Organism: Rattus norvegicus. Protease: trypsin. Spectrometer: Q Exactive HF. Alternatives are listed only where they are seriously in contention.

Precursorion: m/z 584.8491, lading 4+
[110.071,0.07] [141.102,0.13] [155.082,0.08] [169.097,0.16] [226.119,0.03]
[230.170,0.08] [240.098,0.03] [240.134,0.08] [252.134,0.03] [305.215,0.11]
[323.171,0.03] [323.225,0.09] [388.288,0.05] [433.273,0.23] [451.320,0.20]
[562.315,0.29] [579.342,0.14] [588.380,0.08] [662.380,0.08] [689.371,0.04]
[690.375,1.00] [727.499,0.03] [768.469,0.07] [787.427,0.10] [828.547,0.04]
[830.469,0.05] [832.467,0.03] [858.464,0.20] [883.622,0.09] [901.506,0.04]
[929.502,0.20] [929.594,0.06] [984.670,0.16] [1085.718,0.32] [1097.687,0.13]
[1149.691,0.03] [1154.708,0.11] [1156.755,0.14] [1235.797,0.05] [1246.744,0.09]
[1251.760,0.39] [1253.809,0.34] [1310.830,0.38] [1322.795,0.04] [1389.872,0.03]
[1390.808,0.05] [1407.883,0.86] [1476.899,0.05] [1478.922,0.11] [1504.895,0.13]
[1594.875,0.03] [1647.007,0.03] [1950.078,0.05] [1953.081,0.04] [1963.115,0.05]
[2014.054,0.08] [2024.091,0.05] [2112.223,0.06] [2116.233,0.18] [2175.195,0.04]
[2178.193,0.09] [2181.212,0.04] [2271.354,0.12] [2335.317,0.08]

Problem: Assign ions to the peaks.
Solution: 451.320: y1 +K(+304.21) | 883.622: y2 +K(+304.21) | 984.670: y3 +T | 1085.718: y4 +T | 1156.755: y5 +A | 1253.809: y6 +P | 1310.830: y7 +G | 1407.883: y8 +P | 1478.922: y9 +A | 1647.007: y11 +PA | 433.273: b1 +(+304.21)-Q | 562.315: b2 +E | 690.375: b3 +Q | 787.427: b4 +P | 858.464: b5 +A | 929.502: b6 +A | 1235.797: y6-H2O | 1389.872: y8-H2O | 662.380: a3 | 830.469: a5 | 901.506: a6 | 141.102: internal-PA-CO | 155.082: internal-PG | 169.097: internal-PA | 226.119: internal-QP | 240.134: internal-PAA | 252.134: internal-PGP | 323.171: internal-APGP | 305.215: tag ion

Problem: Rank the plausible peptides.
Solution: (+304.21)-QEQPAAPGPATTK(+304.21)K(+304.21), probability 0.99

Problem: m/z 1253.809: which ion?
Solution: m/z 1253.809 is identified as y6, representing the last 6 residues (PATTKK), charge 1+.